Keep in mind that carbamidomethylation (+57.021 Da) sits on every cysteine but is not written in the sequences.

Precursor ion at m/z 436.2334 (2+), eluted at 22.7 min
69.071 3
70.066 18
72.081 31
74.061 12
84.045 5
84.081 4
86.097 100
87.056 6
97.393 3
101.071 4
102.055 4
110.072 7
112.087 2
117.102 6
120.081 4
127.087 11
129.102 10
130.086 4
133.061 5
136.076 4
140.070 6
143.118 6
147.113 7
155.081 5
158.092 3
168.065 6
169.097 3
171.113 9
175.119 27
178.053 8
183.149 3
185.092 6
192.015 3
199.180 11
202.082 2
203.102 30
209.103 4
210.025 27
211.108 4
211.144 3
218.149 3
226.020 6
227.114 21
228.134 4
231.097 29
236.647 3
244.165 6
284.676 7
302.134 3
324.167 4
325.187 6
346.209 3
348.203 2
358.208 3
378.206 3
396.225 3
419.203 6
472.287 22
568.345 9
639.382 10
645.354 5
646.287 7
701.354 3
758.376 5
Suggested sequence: IGNDPVTR (90%)
Mods: none; Calculated monoisotopic mass: 870.4559 Da; Precursor mass error: -4.2 ppm; Cleavages seen: 4 of 7; Protein match: L-rhamnose mutarotase (PLOB_00045875, A0ABN8N5M4); Protein positions: 79-86; Protein's organism: Porites lobata; Neutral mass: 870.452 Da; Cleavage: one end was not made by the enzyme; Order not shown by the fragments: N3-D4, P5-T7
Ion assignments:
y1 +R	175.119
y4 +PVT	472.287
y4 2+	236.647
y6 +ND	701.354
y7 +G	758.376
b2 +IG	171.113
y1-NH3	158.092
y3-NH3	358.208
y4-NH3 2+	228.134
a2	143.118
immonium P	70.066
immonium V	72.081
immonium T	74.061
immonium L/I	86.097
immonium N	87.056
immonium R-NH3	112.087

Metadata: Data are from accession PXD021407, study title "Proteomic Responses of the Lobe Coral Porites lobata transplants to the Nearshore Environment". Taxon: Porites lobata. The sample: material: coral fragment; extract: host S9 post-mitochondrial protein fraction, tryptic digest. The peptides come from proteins digested with trypsin. Which instrument and fragmentation? Q Exactive and HCD.